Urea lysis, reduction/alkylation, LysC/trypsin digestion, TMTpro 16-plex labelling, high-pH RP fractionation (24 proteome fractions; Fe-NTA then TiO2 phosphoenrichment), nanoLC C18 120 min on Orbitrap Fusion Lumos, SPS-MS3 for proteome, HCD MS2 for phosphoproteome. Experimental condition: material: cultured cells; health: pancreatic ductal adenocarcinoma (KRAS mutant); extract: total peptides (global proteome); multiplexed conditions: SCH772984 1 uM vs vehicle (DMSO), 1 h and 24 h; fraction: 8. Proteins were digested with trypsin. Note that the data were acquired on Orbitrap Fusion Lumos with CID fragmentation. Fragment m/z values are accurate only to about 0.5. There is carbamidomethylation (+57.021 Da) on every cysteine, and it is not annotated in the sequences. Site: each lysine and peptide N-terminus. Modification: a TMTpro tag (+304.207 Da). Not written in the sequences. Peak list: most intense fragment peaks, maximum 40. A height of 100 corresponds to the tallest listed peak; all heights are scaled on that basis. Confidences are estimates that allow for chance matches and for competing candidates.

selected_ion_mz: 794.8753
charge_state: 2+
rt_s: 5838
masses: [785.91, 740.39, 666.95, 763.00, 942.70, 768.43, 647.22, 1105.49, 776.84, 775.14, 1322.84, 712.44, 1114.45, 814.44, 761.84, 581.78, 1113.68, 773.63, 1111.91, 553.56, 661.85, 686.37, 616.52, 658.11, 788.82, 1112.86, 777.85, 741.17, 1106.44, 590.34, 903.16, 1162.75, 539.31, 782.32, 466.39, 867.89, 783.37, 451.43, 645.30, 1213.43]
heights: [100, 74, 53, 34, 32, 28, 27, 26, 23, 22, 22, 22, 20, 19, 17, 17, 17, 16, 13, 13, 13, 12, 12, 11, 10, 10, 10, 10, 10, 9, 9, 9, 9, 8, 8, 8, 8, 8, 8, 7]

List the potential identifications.
AYFQQYGCTF (very high)

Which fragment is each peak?
785.91: precursor-H2O++, 942.70: b5, 647.22: y5, 1105.49: b6, 775.14: y6, 814.44: b4, 686.37: b3, 1106.44: b6 isotope, 903.16: y7, 1162.75: b7, 539.31: b2, 1213.43: y9

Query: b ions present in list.
b2, b3, b4, b5, b6 and b7.

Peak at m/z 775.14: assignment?
You are looking at y6 at m/z 775.14, which corresponds to the last 6 residues (QYGCTF), charge 1+.

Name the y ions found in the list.
y5, y6, y7 and y9.

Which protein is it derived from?
GDP-L-fucose synthase (GFUS, Q13630), residues 156 to 165.